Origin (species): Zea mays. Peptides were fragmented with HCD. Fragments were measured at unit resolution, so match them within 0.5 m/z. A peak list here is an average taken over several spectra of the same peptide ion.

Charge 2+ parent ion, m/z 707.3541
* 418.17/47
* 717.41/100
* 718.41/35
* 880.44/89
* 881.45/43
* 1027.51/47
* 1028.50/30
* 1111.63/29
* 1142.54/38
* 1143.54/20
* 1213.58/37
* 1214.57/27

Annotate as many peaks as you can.
418.17 y_4; 717.41 y_7 +SVL; 880.44 y_8 +Y; 1027.51 y_9 +F; 1142.54 y_10 +D; 1213.58 y_11 +A; 718.41 y_7 isotope; 881.45 y_8 isotope; 1028.50 y_9 isotope; 1143.54 y_10 isotope; 1214.57 y_11 isotope

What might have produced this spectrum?
AEADFYSVLGVSR
Probability correct: 99%